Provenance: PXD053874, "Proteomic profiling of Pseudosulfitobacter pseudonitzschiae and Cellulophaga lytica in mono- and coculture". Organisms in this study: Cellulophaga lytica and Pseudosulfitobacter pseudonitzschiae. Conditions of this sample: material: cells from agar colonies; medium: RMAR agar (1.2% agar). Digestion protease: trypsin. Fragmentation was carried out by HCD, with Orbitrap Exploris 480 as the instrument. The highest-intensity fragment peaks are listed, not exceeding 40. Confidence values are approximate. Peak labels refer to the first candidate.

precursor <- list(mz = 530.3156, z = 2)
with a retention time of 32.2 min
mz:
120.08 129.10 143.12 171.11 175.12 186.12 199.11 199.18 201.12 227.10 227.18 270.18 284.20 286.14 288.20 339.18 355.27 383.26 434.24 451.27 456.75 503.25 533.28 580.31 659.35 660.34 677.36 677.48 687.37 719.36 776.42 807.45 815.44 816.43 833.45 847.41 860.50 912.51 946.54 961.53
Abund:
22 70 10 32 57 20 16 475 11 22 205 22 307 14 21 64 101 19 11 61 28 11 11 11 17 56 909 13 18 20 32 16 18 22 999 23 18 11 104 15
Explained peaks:
y1 175.12
y3 451.27
y4 580.31
y5 677.36
y5 2+ 339.18
y6 776.42
y7 833.45
y8 946.54
b2 227.18
b3 284.20
b4 383.26
y3-NH3 434.24
y5-H2O 659.35
y5-NH3 660.34
y7-H2O 815.44
y7-NH3 816.43
a2 199.18
a4 355.27
internal IG-CO 143.12
internal IG 171.11
internal PE-CO 199.11
internal PE 227.10
internal IGV 270.18
internal PELY 503.25
Potential peptides: {"IIGVPELYR": "near certain, 98%"}
Cleavages seen: 7 of 8
From protein: HtrA2 peptidase (Celly_0008, F0REQ1)
Location: 407-415
Observed mass: 1058.617 Da
Order not fixed by the main ion series: L7-Y8